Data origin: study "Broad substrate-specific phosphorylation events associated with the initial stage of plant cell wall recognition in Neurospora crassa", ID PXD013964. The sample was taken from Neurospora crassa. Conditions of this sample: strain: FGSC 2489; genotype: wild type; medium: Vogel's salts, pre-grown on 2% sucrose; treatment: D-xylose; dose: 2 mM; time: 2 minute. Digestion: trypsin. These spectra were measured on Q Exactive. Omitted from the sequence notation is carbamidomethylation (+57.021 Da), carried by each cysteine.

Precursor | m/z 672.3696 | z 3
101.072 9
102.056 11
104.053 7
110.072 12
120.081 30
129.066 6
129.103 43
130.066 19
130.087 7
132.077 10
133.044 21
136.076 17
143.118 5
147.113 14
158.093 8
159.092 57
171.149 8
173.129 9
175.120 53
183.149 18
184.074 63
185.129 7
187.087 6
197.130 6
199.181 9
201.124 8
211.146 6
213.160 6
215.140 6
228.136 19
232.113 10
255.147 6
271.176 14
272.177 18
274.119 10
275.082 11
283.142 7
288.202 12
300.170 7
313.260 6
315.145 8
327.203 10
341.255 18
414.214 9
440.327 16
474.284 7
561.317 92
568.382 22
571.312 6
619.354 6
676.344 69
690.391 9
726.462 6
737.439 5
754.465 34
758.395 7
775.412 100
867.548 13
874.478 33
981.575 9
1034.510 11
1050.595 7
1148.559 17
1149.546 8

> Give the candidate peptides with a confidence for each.
KLVVQWINCVVDSWIR
Match probability: 99%

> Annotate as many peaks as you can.
175.120 [y(1)+], 288.202 [y(2)+], 474.284 [y(3)+], 561.317 [y(4)+], 676.344 [y(5)+], 775.412 [y(6)+], 874.478 [y(7)+], 1034.510 [y(8)+], 1148.559 [y(9)+], 341.255 [b(3)+], 440.327 [b(4)+], 568.382 [b(5)+], 754.465 [b(6)+], 867.548 [b(7)+], 571.312 [b(9)++], 158.093 [y(1)-NH3+], 271.176 [y(2)-NH3+], 758.395 [y(6)-NH3+], 737.439 [b(6)-NH3+], 313.260 [a(3)+], 213.160 [internal LV], 228.136 [internal VQ], 272.177 [internal WI-CO], 274.119 [internal SW], 275.082 [internal NC], 300.170 [internal WI], 315.145 [internal QW], 327.203 [internal VVQ], 414.214 [internal VQW], 101.072 [Q immonium], 133.044 [C(cam) immonium], 159.092 [W immonium]

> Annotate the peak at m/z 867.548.
m/z 867.548 is due to b(7)+, that is, the first 7 residues (KLVVQWI), charge 1+.

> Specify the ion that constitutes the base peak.
mz=775.412; ion=y(6)+; description=the last 6 residues (VDSWIR), charge 1+

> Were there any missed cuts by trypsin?
1, C-terminal to K1.

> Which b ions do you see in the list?
b3, b4, b5, b6, b7 and b9.